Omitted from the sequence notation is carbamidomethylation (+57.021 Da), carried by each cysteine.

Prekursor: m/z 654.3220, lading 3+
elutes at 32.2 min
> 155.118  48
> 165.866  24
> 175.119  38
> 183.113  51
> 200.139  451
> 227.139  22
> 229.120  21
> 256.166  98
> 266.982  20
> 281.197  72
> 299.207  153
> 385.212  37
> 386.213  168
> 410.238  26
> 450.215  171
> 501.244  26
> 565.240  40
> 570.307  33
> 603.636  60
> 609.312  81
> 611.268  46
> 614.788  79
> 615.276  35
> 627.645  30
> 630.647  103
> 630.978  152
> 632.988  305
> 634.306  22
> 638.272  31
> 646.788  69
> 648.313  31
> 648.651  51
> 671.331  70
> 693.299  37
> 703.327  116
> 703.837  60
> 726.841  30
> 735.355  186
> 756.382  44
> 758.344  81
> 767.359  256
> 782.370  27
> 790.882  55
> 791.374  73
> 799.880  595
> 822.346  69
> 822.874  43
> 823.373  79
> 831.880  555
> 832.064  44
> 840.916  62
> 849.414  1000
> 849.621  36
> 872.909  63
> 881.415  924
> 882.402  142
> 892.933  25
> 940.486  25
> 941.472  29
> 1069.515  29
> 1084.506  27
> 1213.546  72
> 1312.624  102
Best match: AKVEQLARQDEQDAGM[Oxidation]R
Confidence in the match: 0.99
Modifications: oxidation on M16
Molecular formula: C78H133N27O30S
Calculated mass: 1959.9432 Da
Precursor error: +0.5 ppm
Bond coverage: 12 of 16
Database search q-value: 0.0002
From protein: Cytosolic-abundant heat soluble protein 3 (CAHS3, J7M3T1)
Residues: 164-180
Residues the ladder does not order: R8-D10, A14-M16
Fragment matches:
* 175.119 = y1
* 183.113 = b2-NH3
* 200.139 = b2
* 229.120 = int(VE)
* 281.197 = b3-H2O
* 299.207 = b3
* 386.213 = y4-CH4SO
* 410.238 = b4-H2O
* 450.215 = y4
* 501.244 = y5-CH4SO
* 565.240 = y5
* 570.307 = b10^2
* 611.268 = y10^2
* 614.788 = y11-CH4SO^2
* 630.647 = y16^3
* 630.978 = y16^3 isotope
* 632.988 = parent-CH4SO^3
* 638.272 = y11-NH3^2
* 646.788 = y11^2
* 648.313 = parent-H2O^3
* 648.651 = parent-NH3^3
* 671.331 = y12-CH4SO^2
* 693.299 = y6
* 703.327 = y12^2
* 735.355 = y13-CH4SO^2
* 756.382 = b13^2
* 758.344 = y13-H2O^2
* 767.359 = y13^2
* 799.880 = y14-CH4SO^2
* 822.346 = y7
* 822.874 = y14-H2O^2
* 823.373 = y14-NH3^2
* 831.880 = y14^2
* 849.414 = y15-CH4SO^2
* 872.909 = y15-NH3^2
* 881.415 = y15^2

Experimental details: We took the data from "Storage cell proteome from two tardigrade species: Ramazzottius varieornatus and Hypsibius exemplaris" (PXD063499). The study covers Ramazzottius varieornatus and Hypsibius exemplaris. Recorded for this sample: material: storage cells; treatment: starved 48 h. Digestion protease: trypsin. Spectra were acquired by HCD fragmentation; the instrument was Orbitrap Exploris 480.